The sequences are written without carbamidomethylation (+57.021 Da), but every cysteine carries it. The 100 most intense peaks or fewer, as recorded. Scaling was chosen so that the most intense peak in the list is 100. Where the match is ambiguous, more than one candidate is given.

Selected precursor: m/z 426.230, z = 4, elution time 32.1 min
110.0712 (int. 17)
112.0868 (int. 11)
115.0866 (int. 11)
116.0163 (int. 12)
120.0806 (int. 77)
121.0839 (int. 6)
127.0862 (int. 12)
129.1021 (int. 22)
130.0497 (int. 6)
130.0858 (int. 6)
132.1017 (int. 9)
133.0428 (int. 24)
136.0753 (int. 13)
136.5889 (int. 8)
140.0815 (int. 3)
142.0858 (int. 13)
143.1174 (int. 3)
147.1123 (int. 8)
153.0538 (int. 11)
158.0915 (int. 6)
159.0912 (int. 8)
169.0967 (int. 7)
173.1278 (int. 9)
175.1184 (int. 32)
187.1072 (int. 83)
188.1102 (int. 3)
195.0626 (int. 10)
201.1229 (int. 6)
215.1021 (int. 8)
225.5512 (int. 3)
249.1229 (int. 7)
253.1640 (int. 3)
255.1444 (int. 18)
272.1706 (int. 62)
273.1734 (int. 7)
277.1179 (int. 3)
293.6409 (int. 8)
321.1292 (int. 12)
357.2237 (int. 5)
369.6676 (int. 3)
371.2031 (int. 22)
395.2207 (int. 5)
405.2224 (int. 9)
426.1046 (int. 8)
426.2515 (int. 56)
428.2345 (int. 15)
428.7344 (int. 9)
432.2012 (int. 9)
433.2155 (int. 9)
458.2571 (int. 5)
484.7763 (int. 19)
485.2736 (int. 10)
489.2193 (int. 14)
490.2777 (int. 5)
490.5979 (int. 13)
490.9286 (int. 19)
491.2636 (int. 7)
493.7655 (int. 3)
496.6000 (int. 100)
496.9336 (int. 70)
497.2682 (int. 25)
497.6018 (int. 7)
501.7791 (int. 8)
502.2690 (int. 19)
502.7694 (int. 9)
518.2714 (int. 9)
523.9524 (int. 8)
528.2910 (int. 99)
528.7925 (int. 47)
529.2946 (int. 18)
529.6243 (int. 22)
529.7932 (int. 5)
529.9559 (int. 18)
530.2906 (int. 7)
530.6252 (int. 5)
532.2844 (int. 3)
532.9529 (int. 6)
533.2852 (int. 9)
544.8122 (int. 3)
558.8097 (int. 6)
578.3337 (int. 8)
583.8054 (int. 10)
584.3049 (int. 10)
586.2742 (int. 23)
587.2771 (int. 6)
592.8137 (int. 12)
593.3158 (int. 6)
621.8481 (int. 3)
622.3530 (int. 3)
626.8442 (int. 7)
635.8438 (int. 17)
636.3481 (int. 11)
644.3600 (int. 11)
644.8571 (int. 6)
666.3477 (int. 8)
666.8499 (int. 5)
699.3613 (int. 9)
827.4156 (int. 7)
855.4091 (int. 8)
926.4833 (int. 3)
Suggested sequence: DVRFESIRLPGCPR (90%)
Modified residues: only the fixed ones; Molecular formula: C73H120N24O21S; Theoretical neutral mass: 1700.8781 Da; Intensity explained: 74%; Bonds covered: 13 of 13; Order not fixed by the main ion series: none
Labelled peaks:
m/z 112.09: imm. R-NH3
m/z 120.08: imm. F
m/z 121.08: imm. F isotope
m/z 133.04: imm. C(cam)
m/z 136.59: y2++
m/z 158.09: y1-NH3
m/z 173.13: internal SI-CO
m/z 175.12: y1
m/z 187.11: a2
m/z 188.11: a2 isotope
m/z 201.12: internal SI
m/z 215.10: b2
m/z 249.12: internal FE-CO
m/z 255.14: y2-NH3
m/z 272.17: y2
m/z 273.17: y2 isotope
m/z 277.12: internal FE
m/z 293.64: y5++
m/z 357.22: internal SIR
m/z 371.20: b3
m/z 405.22: b10+++
m/z 428.23: y7++
m/z 428.73: y7++ isotope
m/z 432.20: y3
m/z 433.22: internal RFE
m/z 484.78: y8++
m/z 485.27: y8++ isotope
m/z 489.22: y4
m/z 490.28: a4
m/z 496.60: y12+++
m/z 496.93: y12+++ isotope
m/z 497.27: y12+++ 2nd isotope
m/z 497.60: y12+++ 3rd isotope
m/z 502.27: b8++
m/z 502.77: b8++ isotope
m/z 518.27: b4
m/z 528.29: y9++
m/z 528.79: y9++ isotope
m/z 529.29: y9++ 2nd isotope
m/z 529.62: y13+++
m/z 529.79: y9++ 3rd isotope
m/z 529.96: y13+++ isotope
m/z 530.29: y13+++ 2nd isotope
m/z 530.63: y13+++ 3rd isotope
m/z 532.28: internal VRFE
m/z 558.81: b9++
m/z 583.81: y10-H2O++
m/z 584.30: y10-H2O++ isotope
m/z 586.27: y5
m/z 587.28: y5 isotope
m/z 592.81: y10++
m/z 593.32: y10++ isotope
m/z 626.84: b11-H2O++
m/z 635.84: b11++
m/z 636.35: b11++ isotope
m/z 666.35: y11++
m/z 666.85: y11++ isotope
m/z 699.36: y6

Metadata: Sample from Homo sapiens. Sample conditions: material: urine; clinical group: healthy; extract: protein fraction (ultrafiltration retentate, digested); fraction: fraction 7-9; method: LC-MS/MS, Q Exactive. The fragmentation method was HCD.